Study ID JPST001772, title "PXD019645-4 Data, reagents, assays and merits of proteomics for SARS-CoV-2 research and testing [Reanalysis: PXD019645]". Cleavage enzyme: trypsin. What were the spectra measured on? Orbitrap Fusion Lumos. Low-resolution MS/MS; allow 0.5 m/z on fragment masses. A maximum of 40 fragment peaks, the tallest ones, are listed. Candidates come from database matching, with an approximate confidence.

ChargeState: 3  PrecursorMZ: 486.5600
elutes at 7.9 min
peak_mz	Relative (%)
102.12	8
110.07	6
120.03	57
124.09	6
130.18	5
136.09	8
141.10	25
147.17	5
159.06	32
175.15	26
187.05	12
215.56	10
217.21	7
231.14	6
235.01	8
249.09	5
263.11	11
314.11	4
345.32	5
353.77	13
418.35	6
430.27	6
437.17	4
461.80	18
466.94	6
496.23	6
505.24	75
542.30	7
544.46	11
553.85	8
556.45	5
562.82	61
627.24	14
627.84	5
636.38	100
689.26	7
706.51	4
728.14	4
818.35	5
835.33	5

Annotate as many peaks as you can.
175.15 -> y1, 430.27 -> y3, 215.56 -> y3++, 706.51 -> y5, 353.77 -> y5++, 835.33 -> y6, 418.35 -> y6++, 461.80 -> y7++, 505.24 -> y8++, 562.82 -> y9++, 636.38 -> y10++, 187.05 -> b2, 314.11 -> y2-NH3, 542.30 -> y4-NH3, 553.85 -> y9-H2O++, 627.24 -> y10-H2O++, 159.06 -> a2, 120.03 -> immonium F

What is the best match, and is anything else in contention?
GEFDSSEFEVRR (very high, 99%)

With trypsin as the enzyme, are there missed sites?
It contains 1, located after R11.